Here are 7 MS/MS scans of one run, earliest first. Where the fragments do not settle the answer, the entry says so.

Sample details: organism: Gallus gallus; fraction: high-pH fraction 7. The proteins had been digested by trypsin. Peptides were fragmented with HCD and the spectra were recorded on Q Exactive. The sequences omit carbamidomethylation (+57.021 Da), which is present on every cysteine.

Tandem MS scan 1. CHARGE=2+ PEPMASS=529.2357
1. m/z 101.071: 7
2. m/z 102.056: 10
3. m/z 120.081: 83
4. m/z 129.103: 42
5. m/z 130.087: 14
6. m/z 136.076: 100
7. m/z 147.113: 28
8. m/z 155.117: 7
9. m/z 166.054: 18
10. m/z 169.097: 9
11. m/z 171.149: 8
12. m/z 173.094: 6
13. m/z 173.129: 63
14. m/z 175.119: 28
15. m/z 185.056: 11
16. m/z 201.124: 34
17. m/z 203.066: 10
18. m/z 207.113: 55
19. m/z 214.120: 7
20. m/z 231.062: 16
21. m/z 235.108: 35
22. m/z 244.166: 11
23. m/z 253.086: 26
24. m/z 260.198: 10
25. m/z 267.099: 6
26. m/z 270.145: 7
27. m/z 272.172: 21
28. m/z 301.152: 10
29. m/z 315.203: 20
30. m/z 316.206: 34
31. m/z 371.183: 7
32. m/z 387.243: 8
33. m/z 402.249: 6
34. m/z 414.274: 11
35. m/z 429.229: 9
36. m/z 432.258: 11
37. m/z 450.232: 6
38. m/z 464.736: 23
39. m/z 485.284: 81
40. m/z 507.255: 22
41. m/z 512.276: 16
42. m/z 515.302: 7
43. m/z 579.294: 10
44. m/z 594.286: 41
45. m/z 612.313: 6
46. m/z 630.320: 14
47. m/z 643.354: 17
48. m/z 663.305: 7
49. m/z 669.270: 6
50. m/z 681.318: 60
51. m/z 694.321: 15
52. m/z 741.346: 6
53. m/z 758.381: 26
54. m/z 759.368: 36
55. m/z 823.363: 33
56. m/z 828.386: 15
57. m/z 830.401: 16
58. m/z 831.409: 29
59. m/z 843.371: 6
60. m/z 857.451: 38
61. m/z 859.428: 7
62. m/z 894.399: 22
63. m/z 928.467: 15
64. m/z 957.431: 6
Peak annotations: 175.119: y1, 432.258: y4, 579.294: y5, 694.321: y6, 823.363: y7, 894.399: y8, 235.108: b2, 630.320: y6-CH4SO, 759.368: y7-CH4SO, 830.401: y8-CH4SO, 207.113: a2, 102.056: imm E, 136.076: imm Y
Best hit: YAEDM(+15.99)GTVR, probability 0.95
PTMs: oxidation on M5; Elemental formula: C43H68N12O17S; Calculated mass: 1056.4546 Da; Bonds covered: 6 of 8; Measured neutral mass: 1056.457 Da

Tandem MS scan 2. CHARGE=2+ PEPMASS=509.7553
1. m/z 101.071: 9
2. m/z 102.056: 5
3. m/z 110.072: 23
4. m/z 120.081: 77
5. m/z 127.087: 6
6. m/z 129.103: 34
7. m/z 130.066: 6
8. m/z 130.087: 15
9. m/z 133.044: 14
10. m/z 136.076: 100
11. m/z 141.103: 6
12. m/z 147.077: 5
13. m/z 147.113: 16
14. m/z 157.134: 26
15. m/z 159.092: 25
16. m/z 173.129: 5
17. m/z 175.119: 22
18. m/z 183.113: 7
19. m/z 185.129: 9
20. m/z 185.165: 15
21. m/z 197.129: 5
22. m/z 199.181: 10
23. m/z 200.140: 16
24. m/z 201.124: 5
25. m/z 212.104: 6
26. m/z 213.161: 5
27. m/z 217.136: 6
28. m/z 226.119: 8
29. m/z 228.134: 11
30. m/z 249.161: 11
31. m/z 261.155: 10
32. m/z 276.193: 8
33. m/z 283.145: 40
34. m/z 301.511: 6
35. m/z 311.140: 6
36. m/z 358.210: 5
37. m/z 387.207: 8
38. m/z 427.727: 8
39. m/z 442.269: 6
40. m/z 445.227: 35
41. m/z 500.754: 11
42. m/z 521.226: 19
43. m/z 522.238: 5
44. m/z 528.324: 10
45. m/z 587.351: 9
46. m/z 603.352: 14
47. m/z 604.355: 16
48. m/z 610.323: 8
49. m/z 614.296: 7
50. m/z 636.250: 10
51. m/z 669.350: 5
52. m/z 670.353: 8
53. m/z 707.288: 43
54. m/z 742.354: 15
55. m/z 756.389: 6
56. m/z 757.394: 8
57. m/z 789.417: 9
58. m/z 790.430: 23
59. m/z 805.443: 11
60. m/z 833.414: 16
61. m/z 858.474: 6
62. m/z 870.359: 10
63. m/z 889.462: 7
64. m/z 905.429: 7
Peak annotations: -
Best hit: not identified
Measured neutral mass: 1017.496 Da

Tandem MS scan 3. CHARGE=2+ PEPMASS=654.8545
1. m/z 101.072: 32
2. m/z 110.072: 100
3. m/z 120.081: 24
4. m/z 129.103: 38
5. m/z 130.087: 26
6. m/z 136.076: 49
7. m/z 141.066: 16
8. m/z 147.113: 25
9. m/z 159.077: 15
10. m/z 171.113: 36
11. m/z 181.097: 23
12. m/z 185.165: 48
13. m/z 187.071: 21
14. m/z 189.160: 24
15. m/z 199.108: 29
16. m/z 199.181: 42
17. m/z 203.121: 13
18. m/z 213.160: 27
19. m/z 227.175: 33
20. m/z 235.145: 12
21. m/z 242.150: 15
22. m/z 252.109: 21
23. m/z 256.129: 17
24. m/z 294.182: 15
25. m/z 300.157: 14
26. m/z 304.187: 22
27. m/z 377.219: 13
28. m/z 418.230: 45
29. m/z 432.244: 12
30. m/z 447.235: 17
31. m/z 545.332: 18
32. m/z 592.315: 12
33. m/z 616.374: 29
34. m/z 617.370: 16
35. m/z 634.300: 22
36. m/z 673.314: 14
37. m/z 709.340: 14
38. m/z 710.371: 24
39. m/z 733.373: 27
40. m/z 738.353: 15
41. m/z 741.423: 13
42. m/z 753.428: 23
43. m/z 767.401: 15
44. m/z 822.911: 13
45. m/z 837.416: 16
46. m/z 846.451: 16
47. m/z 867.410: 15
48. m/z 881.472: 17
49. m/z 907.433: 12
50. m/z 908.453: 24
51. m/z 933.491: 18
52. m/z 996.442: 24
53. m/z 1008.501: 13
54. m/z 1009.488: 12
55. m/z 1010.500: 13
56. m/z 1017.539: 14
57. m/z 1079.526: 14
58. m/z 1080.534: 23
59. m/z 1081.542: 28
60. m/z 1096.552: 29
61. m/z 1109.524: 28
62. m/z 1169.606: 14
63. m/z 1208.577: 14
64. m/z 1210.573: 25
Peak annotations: 147.113: y1, 418.230: y4, 634.300: y6, 733.373: y7, 846.451: y8, 933.491: y9, 1096.552: y10, 213.160: b2, 129.103: y1-H2O, 130.087: y1-NH3, 1079.526: y10-NH3, 185.165: a2, 136.076: imm Y
Best hit: LVYSLVTDPSSK, probability 0.95
PTMs: none; Elemental formula: C59H97N13O20; Calculated mass: 1307.6973 Da; Bonds covered: 7 of 11; Measured neutral mass: 1307.694 Da

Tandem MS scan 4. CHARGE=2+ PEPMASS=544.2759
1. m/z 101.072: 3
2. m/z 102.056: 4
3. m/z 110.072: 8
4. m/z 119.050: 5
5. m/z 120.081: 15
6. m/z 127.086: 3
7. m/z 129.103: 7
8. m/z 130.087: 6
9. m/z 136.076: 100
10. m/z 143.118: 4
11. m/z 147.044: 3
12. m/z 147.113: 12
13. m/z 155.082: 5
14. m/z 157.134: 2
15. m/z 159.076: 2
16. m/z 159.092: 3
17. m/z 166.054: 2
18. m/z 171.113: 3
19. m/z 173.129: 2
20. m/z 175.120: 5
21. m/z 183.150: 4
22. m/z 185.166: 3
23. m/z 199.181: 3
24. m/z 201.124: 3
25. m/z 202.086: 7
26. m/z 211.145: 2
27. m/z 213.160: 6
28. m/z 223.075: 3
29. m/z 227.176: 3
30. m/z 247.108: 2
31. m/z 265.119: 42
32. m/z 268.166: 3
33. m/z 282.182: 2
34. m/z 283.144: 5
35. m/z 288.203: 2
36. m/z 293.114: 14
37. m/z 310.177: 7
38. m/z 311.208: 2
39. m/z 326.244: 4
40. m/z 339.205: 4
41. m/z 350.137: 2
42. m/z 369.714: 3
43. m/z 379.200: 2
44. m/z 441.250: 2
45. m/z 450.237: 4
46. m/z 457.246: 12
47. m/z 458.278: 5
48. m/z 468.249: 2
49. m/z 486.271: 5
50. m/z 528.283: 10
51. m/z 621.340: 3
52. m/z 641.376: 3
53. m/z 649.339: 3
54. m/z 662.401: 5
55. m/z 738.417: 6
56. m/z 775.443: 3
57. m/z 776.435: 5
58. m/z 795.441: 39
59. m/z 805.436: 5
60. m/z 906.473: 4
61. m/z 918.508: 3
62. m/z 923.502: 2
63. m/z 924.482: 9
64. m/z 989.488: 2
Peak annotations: -
Best hit: unassigned
Measured neutral mass: 1086.537 Da

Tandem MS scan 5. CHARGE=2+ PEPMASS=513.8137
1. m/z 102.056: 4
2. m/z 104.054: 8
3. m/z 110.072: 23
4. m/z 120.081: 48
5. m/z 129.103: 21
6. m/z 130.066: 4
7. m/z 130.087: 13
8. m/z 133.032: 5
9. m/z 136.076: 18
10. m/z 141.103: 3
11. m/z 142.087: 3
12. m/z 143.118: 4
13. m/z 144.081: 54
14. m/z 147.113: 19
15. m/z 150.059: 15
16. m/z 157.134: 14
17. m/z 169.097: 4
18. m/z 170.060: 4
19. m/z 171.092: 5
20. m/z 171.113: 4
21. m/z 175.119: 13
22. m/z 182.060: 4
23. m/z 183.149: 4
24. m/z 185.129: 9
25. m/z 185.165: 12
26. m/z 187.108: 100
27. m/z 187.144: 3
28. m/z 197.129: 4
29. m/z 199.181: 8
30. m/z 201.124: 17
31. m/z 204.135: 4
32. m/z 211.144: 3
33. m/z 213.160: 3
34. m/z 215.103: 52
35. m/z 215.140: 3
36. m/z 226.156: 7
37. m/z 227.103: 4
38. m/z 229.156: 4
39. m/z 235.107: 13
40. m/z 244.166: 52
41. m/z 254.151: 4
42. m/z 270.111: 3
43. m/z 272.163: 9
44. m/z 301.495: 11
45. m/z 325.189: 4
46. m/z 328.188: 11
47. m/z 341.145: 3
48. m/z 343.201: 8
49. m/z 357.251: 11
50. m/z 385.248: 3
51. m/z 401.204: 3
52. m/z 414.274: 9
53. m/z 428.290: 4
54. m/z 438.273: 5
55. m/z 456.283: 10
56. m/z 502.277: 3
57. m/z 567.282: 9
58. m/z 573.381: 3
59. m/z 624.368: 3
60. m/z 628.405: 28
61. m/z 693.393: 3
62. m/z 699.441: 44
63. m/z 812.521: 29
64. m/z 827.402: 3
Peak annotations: 147.113: y1, 244.166: y2, 357.251: y3, 628.405: y6, 699.441: y7, 812.521: y8, 215.103: b2, 328.188: b3, 129.103: y1-H2O, 130.087: y1-NH3, 226.156: y2-H2O, 187.108: a2, 157.134: int LA-CO, 183.149: int LP-CO, 185.129: int LA, 185.165: int VL-CO, 187.144: int TL-CO, 197.129: int TL-H2O, 211.144: int LP, 213.160: int VL, 215.140: int TL, 254.151: int GTL-H2O, 272.163: int GTL, 385.248: int GTLL
Best hit: DVLAGTLLPK, probability 0.90
PTMs: none; Elemental formula: C47H83N11O14; Calculated mass: 1025.6121 Da; Bonds covered: 6 of 9; Measured neutral mass: 1025.613 Da

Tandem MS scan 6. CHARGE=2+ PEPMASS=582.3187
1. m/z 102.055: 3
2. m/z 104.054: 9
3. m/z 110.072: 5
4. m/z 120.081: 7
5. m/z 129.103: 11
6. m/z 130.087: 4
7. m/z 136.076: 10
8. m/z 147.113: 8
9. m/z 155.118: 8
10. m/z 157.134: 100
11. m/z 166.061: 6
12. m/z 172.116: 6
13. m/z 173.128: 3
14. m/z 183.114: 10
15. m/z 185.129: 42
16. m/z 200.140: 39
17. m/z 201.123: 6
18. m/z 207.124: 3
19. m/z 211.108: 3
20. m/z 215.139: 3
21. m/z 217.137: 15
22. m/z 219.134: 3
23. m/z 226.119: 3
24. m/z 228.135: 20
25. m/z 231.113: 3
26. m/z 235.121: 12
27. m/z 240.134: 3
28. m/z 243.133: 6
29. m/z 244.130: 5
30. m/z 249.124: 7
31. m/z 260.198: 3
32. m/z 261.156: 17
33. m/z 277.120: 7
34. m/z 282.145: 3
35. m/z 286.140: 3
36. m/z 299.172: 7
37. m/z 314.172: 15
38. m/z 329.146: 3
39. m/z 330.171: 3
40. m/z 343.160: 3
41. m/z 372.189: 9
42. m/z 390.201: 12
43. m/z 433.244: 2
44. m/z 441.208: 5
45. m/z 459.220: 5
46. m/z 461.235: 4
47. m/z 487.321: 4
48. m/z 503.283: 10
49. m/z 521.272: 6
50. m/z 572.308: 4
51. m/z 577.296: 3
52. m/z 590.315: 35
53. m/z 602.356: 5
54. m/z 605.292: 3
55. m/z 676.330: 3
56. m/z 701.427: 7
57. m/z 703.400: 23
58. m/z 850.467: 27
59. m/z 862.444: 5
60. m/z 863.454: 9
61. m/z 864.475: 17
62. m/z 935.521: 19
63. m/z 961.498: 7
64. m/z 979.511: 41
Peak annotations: 147.113: y1, 261.156: y2, 390.201: y3, 503.283: y4, 590.315: y5, 703.400: y6, 850.467: y7, 979.511: y8, 185.129: b2, 314.172: b3, 461.235: b4, 129.103: y1-H2O, 130.087: y1-NH3, 244.130: y2-NH3, 372.189: y3-H2O, 572.308: y5-H2O, 961.498: y8-H2O, 157.134: a2, 433.244: a4, 173.128: int LS-CO, 183.114: int LS-H2O, 201.123: int LS, 215.139: int IE-CO, 243.133: int IE, 249.124: int EF-CO, 277.120: int EF, 102.055: imm E, 120.081: imm F
Best hit: AIEFLSLENK, probability 0.99
PTMs: none; Elemental formula: C53H86N12O17; Calculated mass: 1162.6234 Da; Bonds covered: 8 of 9; Measured neutral mass: 1162.623 Da
Apparently also in the isolation window: NLAYVDNILK, 2+, precursor 581.83. Ions: 228.135: b2, 260.198: y2, 299.172: b3, 487.321: y4, 602.356: y5, 676.330: b6, 935.521: y8

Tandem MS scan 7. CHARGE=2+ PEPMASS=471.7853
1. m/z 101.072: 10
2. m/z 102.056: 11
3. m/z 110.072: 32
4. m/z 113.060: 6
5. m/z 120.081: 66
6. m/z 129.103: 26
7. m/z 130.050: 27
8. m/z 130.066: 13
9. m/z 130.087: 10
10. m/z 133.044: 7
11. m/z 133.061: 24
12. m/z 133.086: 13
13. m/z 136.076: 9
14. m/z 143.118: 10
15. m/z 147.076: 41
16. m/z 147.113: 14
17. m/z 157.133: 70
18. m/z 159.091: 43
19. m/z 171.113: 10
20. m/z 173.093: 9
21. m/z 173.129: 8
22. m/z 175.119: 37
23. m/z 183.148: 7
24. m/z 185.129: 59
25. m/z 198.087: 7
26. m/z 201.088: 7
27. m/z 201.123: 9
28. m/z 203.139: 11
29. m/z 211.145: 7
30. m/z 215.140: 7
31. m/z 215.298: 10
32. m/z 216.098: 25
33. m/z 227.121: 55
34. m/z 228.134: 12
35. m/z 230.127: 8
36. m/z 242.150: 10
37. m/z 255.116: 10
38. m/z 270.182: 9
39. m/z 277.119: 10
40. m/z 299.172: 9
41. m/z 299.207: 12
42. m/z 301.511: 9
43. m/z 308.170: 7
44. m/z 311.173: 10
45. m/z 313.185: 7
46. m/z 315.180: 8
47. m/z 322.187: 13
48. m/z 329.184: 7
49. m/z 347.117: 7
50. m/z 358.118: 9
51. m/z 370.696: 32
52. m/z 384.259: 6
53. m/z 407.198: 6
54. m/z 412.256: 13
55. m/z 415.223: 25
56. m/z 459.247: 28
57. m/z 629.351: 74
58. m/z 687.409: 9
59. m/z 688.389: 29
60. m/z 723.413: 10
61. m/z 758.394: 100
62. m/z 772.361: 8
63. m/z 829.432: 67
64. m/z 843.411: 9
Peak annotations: -
Best hit: no reliable match
Measured neutral mass: 941.556 Da